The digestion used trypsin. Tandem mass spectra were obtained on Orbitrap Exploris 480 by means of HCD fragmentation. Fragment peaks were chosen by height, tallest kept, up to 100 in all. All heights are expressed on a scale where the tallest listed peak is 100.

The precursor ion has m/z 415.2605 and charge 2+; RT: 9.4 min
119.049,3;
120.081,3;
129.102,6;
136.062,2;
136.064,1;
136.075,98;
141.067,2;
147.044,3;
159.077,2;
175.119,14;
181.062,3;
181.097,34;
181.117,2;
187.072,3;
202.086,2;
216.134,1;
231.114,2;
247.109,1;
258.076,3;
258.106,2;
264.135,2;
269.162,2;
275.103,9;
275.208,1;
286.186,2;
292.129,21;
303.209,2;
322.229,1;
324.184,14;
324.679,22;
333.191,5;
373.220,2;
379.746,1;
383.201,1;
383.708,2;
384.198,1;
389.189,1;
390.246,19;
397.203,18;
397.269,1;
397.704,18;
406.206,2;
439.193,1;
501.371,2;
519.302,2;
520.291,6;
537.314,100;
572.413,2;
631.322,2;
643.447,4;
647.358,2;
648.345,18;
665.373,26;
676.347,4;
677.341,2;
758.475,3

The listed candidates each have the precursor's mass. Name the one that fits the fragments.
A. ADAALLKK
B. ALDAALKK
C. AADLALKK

Answer: A, ADAALLKK.

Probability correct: 99%
Explained peaks: 275.208 y2+ | 501.371 y4+ | 572.413 y5+ | 643.447 y6+ | 322.229 y6++ | 758.475 y7+ | 379.746 y7++ | 187.072 b2+ | 258.106 b3+ | 129.102 y1-H2O+ | 537.314 b6-H2O+ | 159.077 a2+